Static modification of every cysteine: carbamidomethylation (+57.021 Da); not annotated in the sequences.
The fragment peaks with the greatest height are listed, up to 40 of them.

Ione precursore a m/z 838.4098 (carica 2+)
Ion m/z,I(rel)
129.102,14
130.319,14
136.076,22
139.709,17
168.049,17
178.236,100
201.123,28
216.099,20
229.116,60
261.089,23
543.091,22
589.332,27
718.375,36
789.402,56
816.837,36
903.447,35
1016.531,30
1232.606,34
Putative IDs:
1. DLSQSELNAETNNLK	99%
Molecular formula: C68H114N20O29
Calculated monoisotopic mass: 1674.8061 Da
Precursor mass error: -0.6 ppm
Share of listed intensity explained: 54%
Bonds covered: 7 of 14
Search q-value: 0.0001
Observed mass: 1674.805 Da
Order not shown by the fragments: D1-L2, S3-Q4, S5-E6, T11-K15
Assigned peaks: {"129.102": "y1-H2O", "201.123": "a2", "229.116": "b2", "589.332": "y5", "718.375": "y6", "789.402": "y7", "903.447": "y8", "1016.531": "y9", "1232.606": "y11"}

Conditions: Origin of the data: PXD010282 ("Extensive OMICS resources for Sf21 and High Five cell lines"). The study's record names Spodoptera frugiperda and Trichoplusia ni. Sample conditions: strain: High Five; material: cells; extract: tryptic peptides, high pH reversed-phase prefractionated; method: MaxQuant Andromeda peak list, HCD FTMS. The proteins had been digested by trypsin. Peaks come from MaxQuant's processed lists, in which most multiply charged fragments are given as 1+.